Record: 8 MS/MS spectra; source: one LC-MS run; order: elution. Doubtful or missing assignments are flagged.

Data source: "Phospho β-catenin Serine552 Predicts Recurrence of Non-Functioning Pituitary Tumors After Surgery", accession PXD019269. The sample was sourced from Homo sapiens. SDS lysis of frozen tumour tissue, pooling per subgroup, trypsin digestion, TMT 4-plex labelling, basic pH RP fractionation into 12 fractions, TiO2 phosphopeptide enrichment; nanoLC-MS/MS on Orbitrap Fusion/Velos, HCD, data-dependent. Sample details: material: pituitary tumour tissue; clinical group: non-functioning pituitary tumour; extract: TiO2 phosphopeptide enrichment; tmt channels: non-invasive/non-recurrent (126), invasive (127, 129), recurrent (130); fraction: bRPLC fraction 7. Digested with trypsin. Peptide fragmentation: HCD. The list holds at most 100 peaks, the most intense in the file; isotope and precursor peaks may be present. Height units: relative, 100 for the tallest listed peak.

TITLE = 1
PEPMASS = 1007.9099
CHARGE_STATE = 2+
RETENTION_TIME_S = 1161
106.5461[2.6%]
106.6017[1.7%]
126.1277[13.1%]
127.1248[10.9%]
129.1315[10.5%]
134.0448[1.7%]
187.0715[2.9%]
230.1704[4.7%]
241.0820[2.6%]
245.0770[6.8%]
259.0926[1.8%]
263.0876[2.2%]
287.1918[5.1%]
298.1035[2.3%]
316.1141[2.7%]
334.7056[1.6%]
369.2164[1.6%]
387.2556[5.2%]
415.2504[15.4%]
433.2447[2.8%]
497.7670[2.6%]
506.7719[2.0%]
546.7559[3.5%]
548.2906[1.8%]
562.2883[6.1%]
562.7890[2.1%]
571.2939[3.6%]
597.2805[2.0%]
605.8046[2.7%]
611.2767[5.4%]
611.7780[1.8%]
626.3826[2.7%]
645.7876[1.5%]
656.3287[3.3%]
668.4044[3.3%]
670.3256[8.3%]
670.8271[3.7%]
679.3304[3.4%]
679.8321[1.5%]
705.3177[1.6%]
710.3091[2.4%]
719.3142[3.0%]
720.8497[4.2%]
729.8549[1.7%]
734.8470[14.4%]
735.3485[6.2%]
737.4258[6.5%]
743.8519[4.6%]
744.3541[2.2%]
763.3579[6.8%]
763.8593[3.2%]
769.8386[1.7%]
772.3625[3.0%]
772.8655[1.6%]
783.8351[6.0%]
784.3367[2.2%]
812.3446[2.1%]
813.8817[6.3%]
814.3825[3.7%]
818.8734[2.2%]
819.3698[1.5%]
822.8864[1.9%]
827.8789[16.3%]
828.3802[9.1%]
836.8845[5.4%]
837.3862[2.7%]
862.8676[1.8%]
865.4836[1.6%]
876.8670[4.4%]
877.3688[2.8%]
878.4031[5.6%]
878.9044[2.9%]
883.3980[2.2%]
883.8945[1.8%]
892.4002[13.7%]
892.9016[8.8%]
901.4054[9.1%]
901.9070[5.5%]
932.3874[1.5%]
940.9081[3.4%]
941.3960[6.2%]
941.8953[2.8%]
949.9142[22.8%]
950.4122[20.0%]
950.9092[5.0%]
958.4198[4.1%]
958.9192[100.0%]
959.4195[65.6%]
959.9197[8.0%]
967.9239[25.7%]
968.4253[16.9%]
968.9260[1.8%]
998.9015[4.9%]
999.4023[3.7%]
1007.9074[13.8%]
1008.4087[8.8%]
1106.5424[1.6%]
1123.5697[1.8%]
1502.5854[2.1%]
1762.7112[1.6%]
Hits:
1. [+229.1629]-GQPRS[+79.9663]QEESEEGEED, probability 0.99
Specificity: one end was not made by the enzyme
Matched peaks:
mz,ion
958.9192,precursor-H3PO4++
959.4195,precursor-H3PO4++ isotope
827.8789,b13-H3PO4++
415.2504,b2
734.8470,b11-H3PO4++
1007.9074,precursor++
892.4002,b14-H3PO4++
126.1277,reporter
127.1248,reporter
129.1315,reporter
828.3802,b13-H3PO4++ isotope
892.9016,b14-H3PO4++ isotope
1008.4087,precursor++ isotope
670.3256,b10-H3PO4++
959.9197,precursor-H3PO4++ 2nd isotope
763.3579,b12-H3PO4++
245.0770,y2-H2O
737.4258,b5-H3PO4
941.3960,b14++
735.3485,b11-H3PO4++ isotope
562.2883,b8-H3PO4++
783.8351,b11++
611.2767,b8++
387.2556,a2
287.1918,b1
998.9015,precursor-H2O++
230.1704,cleaved tag
876.8670,b13++
670.8271,b10-H3PO4++ isotope
999.4023,precursor-H2O++ isotope
546.7559,b7++
668.4044,b4
763.8593,b12-H3PO4++ isotope
719.3142,b10++
187.0715,int(EG)
877.3688,b13++ isotope
941.8953,b14++ isotope
316.1141,int(EEG)
605.8046,b9-H3PO4++
497.7670,b7-H3PO4++
241.0820,int(EE-H2O)
710.3091,b10-H2O++
298.1035,int(EEG-H2O)
263.0876,y2
784.3367,b11++ isotope
812.3446,b12++
562.7890,b8-H3PO4++ isotope
1502.5854,y13-H3PO4
611.7780,b8++ isotope
259.0926,int(EE)
1123.5697,b8-H3PO4
134.0448,y1
865.4836,b6-H3PO4
932.3874,b14-H2O++
645.7876,b9-H2O++

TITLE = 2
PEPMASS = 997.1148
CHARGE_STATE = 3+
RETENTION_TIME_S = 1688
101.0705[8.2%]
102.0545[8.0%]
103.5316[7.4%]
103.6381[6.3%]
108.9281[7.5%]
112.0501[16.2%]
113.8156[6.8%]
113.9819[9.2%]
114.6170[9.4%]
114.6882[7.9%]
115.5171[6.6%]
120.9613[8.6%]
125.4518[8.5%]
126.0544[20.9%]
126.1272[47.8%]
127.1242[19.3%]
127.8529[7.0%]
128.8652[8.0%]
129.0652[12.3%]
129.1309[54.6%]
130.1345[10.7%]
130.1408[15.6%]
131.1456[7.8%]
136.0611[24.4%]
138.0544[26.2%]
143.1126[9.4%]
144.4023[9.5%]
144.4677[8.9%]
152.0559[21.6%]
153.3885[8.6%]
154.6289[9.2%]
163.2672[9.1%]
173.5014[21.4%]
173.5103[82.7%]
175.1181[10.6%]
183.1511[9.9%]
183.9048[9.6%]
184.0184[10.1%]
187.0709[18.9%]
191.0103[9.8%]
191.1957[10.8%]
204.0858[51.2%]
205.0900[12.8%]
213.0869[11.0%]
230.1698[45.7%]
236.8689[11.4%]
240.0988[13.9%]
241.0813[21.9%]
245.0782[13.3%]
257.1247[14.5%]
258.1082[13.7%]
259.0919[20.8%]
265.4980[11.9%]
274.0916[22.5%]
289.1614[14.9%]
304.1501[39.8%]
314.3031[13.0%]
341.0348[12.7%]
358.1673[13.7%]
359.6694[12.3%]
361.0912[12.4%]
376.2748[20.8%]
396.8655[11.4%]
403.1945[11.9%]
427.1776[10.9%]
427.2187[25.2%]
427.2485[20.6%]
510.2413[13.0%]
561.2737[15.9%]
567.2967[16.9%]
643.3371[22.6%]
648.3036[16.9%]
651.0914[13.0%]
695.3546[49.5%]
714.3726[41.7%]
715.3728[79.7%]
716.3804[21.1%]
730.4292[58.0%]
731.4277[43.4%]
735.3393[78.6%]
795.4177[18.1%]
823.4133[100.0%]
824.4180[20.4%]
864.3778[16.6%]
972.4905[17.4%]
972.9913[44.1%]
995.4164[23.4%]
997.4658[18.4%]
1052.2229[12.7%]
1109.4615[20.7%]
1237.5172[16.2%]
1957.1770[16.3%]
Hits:
1. [+229.1629]-SYSQQPYNNQGQQQNMESSGSQGGR, probability 0.99
Specificity: one end was not made by the enzyme
Matched peaks:
mz,ion
823.4133,b5
735.3393,y8
129.1309,reporter
695.3546,b4
126.1272,reporter
230.1698,cleaved tag
995.4164,y10
1109.4615,y11
824.4180,b5 isotope
127.1242,reporter
795.4177,a5
648.3036,y7
567.2967,b3
864.3778,y9
1237.5172,y12
561.2737,y6
130.1408,reporter
289.1614,y3
130.1345,reporter
175.1181,y1
101.0705,imm(Q)
102.0545,imm(E)
131.1456,reporter

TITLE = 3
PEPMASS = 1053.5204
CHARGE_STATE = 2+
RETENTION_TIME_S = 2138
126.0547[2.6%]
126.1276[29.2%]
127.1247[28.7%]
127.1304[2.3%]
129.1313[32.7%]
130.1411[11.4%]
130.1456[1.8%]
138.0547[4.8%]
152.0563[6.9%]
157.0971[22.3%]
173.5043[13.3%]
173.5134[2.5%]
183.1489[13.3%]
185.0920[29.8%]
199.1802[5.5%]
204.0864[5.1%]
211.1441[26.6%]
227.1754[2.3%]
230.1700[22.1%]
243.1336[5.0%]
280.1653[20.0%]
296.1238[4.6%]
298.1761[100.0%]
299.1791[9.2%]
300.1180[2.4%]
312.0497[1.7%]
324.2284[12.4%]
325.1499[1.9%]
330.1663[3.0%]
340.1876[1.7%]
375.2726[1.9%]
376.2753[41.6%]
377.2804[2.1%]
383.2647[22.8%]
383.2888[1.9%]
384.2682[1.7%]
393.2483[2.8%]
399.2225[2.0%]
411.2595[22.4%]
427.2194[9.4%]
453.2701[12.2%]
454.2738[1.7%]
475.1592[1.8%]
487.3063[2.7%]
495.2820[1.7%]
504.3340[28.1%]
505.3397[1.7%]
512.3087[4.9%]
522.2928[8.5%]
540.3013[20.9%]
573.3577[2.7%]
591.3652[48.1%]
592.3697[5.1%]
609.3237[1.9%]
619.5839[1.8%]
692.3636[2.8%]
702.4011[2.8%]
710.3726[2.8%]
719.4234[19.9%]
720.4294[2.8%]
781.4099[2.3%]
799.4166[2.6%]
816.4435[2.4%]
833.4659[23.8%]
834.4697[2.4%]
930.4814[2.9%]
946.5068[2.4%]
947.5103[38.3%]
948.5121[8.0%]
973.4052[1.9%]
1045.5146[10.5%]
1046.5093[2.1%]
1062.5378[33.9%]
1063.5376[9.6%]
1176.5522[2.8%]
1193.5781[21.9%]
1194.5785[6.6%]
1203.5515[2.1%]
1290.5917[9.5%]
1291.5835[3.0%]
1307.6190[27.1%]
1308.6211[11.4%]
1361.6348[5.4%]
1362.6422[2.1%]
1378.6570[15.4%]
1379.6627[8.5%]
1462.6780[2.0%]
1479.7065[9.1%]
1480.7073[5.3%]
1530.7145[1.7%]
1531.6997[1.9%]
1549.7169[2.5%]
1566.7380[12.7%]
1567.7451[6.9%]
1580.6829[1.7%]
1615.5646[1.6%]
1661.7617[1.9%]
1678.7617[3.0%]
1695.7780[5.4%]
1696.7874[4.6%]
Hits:
1. SPLIESTANMDNNQSQK[+229.1629], probability 0.99
Matched peaks:
mz,ion
298.1761,b3
591.3652,y3
376.2753,y1
947.5103,y6
1062.5378,y7
129.1313,reporter
185.0920,b2
126.1276,reporter
127.1247,reporter
504.3340,y2
1307.6190,y9
211.1441,int(PL)
833.4659,y5
383.2647,a4
411.2595,b4
157.0971,a2
230.1700,cleaved tag
1193.5781,y8
540.3013,b5
280.1653,b3-H2O
719.4234,y4
1378.6570,y10
183.1489,int(PL-CO)
1566.7380,y12
324.2284,int(PLI)
453.2701,int(PLIE)
130.1411,reporter
1308.6211,y9 isotope
1045.5146,y7-NH3
1063.5376,y7 isotope
1290.5917,y9-NH3
299.1791,b3 isotope
1479.7065,y11
522.2928,b5-H2O
1379.6627,y10 isotope
948.5121,y6 isotope
1567.7451,y12 isotope
1194.5785,y8 isotope
199.1802,int(LI-CO)
1361.6348,y10-NH3
1695.7780,y13
1480.7073,y11 isotope
592.3697,y3 isotope
243.1336,int(IE)
512.3087,a5
1696.7874,y13 isotope
1678.7617,y13-NH3
330.1663,int(IES)
930.4814,y6-NH3
1176.5522,y8-NH3
702.4011,y4-NH3
710.3726,b7-H2O
393.2483,b4-H2O
720.4294,y4 isotope
487.3063,y2-NH3
573.3577,y3-H2O
799.4166,b8
1549.7169,y12-NH3
834.4697,y5 isotope
816.4435,y5-NH3
227.1754,int(LI)
127.1304,reporter
781.4099,b8-H2O
377.2804,y1 isotope
1362.6422,y10-NH3 isotope
1046.5093,y7-NH3 isotope
1462.6780,y11-NH3
609.3237,b6-H2O
130.1456,reporter
475.1592,int(NMDN)
505.3397,y2 isotope
384.2682,a4 isotope
454.2738,int(PLIE) isotope

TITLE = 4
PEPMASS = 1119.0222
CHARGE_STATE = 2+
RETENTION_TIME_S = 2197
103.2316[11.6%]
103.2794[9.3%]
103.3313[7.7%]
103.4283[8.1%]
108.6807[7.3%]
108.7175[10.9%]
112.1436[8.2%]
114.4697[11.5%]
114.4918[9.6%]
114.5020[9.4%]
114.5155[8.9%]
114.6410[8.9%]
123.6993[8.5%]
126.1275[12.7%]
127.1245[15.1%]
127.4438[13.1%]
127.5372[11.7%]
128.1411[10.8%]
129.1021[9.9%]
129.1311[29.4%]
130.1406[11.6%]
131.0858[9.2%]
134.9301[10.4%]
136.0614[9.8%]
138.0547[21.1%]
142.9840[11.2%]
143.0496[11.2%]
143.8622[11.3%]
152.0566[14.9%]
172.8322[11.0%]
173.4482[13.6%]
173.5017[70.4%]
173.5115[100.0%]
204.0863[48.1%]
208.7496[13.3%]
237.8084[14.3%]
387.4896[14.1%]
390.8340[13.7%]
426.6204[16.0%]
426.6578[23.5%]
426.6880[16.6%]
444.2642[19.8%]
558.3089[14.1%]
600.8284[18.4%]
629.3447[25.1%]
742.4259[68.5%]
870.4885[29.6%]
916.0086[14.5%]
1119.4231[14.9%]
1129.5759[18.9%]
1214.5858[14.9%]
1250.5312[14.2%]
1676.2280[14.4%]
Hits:
1. [+229.1629]-VDNALQSGNSQESVTEQDS, probability 0.80
Matched peaks:
mz,ion
742.4259,b5
870.4885,b6
129.1311,reporter
629.3447,b4
444.2642,b2
127.1245,reporter
558.3089,b3
126.1275,reporter
130.1406,reporter
128.1411,reporter

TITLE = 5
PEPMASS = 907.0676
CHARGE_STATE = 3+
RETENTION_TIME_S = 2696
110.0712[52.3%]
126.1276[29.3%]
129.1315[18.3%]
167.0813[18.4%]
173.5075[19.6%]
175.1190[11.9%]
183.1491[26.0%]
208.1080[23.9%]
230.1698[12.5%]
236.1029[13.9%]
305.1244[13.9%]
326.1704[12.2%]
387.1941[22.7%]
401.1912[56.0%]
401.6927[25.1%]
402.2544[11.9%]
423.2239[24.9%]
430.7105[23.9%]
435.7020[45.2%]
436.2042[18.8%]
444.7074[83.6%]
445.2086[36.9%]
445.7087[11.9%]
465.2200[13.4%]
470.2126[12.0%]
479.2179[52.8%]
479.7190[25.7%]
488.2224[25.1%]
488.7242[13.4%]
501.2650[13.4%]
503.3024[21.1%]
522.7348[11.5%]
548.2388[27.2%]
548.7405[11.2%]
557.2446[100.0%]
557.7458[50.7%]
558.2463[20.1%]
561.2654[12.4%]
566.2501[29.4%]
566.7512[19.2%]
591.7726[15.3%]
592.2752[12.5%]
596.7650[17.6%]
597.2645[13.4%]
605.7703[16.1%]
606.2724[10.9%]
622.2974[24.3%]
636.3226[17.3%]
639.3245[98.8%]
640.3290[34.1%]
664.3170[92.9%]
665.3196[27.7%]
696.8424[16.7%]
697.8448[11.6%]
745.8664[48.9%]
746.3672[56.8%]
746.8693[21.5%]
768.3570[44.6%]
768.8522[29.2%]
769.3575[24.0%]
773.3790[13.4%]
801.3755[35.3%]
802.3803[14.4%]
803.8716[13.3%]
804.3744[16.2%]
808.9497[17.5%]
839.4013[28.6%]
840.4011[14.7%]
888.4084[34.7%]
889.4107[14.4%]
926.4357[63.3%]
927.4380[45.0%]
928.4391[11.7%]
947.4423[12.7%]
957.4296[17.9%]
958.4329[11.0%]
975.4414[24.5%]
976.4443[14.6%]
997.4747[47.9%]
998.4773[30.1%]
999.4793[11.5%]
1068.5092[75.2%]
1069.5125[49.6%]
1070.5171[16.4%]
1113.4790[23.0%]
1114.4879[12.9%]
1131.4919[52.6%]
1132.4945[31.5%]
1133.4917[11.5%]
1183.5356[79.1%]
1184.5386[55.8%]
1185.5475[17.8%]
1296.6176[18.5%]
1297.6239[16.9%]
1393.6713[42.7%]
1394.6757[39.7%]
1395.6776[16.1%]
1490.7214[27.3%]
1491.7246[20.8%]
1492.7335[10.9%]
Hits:
1. [+229.1629]-TATC[+57.0215]HSSSS[+79.9663]PPIDAASAEPYGFR isolated at M+1, probability 0.70
2. [+229.1629]-TATC[+57.0215]HS[+79.9663]SSSPPIDAASAEPYGFR isolated at M+1, probability 0.10
Matched peaks for the first candidate:
mz,ion
639.3245,y5
1183.5356,y11
1068.5092,y10
926.4357,y8
746.3672,y14++ isotope
1184.5386,y11 isotope
110.0712,imm(H)
1069.5125,y10 isotope
745.8664,y14++
997.4747,y9
927.4380,y8 isotope
1393.6713,y13
1394.6757,y13 isotope
640.3290,y5 isotope
998.4773,y9 isotope
126.1276,reporter
839.4013,y7
1490.7214,y14
423.2239,int(PPID)
622.2974,y5-NH3
746.8693,y14++ 2nd isotope
503.3024,b3
1491.7246,y14 isotope
1296.6176,y12
129.1315,reporter
1185.5475,y11 2nd isotope
1297.6239,y12 isotope
1070.5171,y10 2nd isotope
1395.6776,y13 2nd isotope
840.4011,y7 isotope
230.1698,cleaved tag
326.1704,int(PID)
402.2544,b2
175.1190,y1
928.4391,y8 2nd isotope
999.4793,y9 2nd isotope
1492.7335,y14 2nd isotope

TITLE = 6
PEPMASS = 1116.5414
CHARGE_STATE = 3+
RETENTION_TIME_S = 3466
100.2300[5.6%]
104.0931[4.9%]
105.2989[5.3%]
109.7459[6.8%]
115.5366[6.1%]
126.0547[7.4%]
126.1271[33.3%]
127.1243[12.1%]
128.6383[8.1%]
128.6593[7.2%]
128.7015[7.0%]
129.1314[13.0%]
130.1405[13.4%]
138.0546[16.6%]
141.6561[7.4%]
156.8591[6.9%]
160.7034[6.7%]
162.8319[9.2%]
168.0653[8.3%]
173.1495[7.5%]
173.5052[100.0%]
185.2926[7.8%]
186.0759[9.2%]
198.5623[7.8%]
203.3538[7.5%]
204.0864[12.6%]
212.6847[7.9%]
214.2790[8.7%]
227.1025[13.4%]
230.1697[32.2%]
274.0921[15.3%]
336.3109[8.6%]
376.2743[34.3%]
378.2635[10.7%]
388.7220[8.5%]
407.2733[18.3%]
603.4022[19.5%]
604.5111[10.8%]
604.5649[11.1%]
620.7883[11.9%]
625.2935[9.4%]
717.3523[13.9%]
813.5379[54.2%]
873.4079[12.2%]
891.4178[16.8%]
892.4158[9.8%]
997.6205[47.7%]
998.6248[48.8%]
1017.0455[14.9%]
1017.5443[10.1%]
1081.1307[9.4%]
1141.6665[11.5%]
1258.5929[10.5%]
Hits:
1. [+229.1629]-MQNNSSPSIS[+79.9663]PNTSFTSDGSPSPLGGIK[+229.1629] isolated at M+2, probability 0.35
2. [+229.1629]-MQNNSSPSISPNTS[+79.9663]FTSDGSPSPLGGIK[+229.1629] isolated at M+2, probability 0.15
3. [+229.1629]-MQNNSSPSISPNTSFTS[+79.9663]DGSPSPLGGIK[+229.1629] isolated at M+2, probability 0.10
4. [+229.1629]-MQNNSSPS[+79.9663]ISPNTSFTSDGSPSPLGGIK[+229.1629] isolated at M+2, probability 0.10
Matched peaks for the first candidate:
mz,ion
813.5379,y6
998.6248,y8 isotope
997.6205,y8
376.2743,y1
126.1271,reporter
230.1697,cleaved tag
603.4022,y4
407.2733,y6++
891.4178,b6
717.3523,b4
130.1405,reporter
129.1314,reporter
873.4079,b6-H2O
127.1243,reporter
1141.6665,y10
892.4158,b6 isotope

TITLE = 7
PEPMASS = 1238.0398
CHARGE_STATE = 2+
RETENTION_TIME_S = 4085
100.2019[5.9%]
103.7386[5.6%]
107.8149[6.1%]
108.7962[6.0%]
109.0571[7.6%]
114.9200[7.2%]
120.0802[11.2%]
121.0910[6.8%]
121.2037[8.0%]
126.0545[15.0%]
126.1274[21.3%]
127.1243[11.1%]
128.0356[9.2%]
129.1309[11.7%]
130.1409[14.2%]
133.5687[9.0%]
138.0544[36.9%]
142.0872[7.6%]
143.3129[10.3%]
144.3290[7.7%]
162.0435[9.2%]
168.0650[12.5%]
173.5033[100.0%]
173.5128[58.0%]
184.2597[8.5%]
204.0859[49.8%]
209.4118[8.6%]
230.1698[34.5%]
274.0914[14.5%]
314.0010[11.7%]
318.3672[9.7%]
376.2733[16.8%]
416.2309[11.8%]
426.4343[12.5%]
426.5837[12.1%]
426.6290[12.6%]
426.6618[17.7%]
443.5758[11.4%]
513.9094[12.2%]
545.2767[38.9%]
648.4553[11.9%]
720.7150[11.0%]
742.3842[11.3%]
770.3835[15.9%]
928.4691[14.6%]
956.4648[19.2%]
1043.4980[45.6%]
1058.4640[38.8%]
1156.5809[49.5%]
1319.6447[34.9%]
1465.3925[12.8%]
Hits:
1. [+229.1629]-ADEPQWSLYPSDSQVS[+79.9663]EEV, probability 0.40
2. [+229.1629]-ADEPQWSLYPSDS[+79.9663]QVSEEV, probability 0.20
3. [+229.1629]-ADEPQWSLYPS[+79.9663]DSQVSEEV, probability 0.20
Matched peaks for the first candidate:
mz,ion
1156.5809,b8
1043.4980,b7
545.2767,b3
1058.4640,y10-H3PO4
1319.6447,b9
230.1698,cleaved tag
126.1274,reporter
956.4648,b6
770.3835,b5
928.4691,a6
130.1409,reporter
416.2309,b2
129.1309,reporter
127.1243,reporter

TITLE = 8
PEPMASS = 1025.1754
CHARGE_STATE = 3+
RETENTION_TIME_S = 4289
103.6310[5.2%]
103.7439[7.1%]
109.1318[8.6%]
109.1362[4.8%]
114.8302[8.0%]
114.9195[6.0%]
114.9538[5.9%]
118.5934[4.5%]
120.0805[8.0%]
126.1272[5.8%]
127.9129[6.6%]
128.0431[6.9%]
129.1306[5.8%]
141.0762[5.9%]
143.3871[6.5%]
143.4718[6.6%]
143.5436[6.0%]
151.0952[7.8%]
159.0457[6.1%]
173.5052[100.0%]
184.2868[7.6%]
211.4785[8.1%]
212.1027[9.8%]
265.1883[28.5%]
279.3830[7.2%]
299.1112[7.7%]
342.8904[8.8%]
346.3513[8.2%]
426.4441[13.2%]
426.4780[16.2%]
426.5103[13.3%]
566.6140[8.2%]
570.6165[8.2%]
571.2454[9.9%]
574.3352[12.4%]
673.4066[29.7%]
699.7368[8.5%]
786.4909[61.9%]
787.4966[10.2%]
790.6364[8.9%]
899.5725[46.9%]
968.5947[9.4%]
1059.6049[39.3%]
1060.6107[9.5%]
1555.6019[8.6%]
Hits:
1. [+229.1629]-GTSVVLIC[+57.0215]PQDGM[+15.9949]EAIPNPFIQQQDA, probability 0.35
2. [+229.1629]-GTSVVLIC[+57.0215]P[+15.9949]QDGMEAIPNPFIQQQDA, probability 0.05
3. [+229.1629]-GTSVVLIC[+57.0215]PQDGMEAIPNP[+15.9949]FIQQQDA, probability 0.05
4. [+229.1629]-GTSVVLIC[+57.0215]PQDGMEAIP[+15.9949]NPFIQQQDA, probability 0.05
Matched peaks for the first candidate:
mz,ion
786.4909,b6
899.5725,b7
1059.6049,b8
673.4066,b5
574.3352,b4
787.4966,b6 isotope
571.2454,y5-H2O
1060.6107,b8 isotope
120.0805,imm(F)
129.1306,reporter
126.1272,reporter